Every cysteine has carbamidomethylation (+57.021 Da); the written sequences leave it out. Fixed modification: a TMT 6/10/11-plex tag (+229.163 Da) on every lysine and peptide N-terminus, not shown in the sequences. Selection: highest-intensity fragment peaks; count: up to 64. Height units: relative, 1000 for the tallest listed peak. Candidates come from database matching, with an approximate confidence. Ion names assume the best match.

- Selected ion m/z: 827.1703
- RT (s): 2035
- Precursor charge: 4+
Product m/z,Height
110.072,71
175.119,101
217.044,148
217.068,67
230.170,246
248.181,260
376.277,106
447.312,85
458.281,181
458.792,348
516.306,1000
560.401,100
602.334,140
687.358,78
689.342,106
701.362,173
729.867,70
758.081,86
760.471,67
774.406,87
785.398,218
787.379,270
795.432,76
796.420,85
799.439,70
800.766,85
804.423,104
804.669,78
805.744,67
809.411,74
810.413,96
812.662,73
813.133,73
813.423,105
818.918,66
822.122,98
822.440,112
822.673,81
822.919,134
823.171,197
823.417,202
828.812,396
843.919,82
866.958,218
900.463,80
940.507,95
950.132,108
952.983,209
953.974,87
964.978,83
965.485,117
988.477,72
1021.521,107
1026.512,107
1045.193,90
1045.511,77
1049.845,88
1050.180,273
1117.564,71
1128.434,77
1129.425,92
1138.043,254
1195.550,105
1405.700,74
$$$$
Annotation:
y_1 +K	376.277
y_2 +A	447.312
y_3 +L	560.401
y_5 +AE	760.471
y_6^2 +R	458.792
y_7^2 +D	516.306
y_10^2 +CAD	689.342
y_12^2 +LE	810.413
y_13^2 +L	866.958
y_15^2 +GD	952.983
y_16^2 +H	1021.521
y_20^3	950.132
y_21^3 +N[+0.9840]	988.477
b_2 +IN[+0.9840]	458.281
b_7^2	701.362
b_8^2 +G	729.867
b_9^2 +D	787.379
b_10^2 +L	843.919
b_11^2 +L	900.463
b_12^2 +E	964.978
b_15^2 +CAD	1138.043
b_16^2 +D	1195.550
p-H2O^4	822.673
p-NH3^4	822.919
int N[+0.9840]KE	602.334
immonium H	110.072
whole tag	230.170
p-NH3^4 isotope	823.171
p-NH3^4 2nd isotope	823.417
b_12^2 isotope	965.485
Shortlist:
  IN[+0.9840]KECCHGDLLECADDRAELAK - 0.98
Mods: deamidation on N2
Elemental formula: C129[13C]12H232N35[15N]3O46S3
Monoisotopic mass: 3304.6459 Da
Error: +1.9 ppm
Intensity explained: 58%
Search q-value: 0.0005
Protein: Albumin (Alb, P02770)
Species: Rattus norvegicus
Neutral mass: 3304.652 Da
Order not shown by the fragments: K3-C6, C13-D15, A18-E19

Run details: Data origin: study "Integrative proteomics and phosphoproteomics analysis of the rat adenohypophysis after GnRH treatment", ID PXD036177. The sample was obtained from Rattus norvegicus. Experimental condition: material: adenohypophysis; multiplexed conditions: negative control and GnRH (gonadorelin) treated. Digest: trypsin. The peptide ions were fragmented by HCD; the mass spectrometer was Q Exactive HF.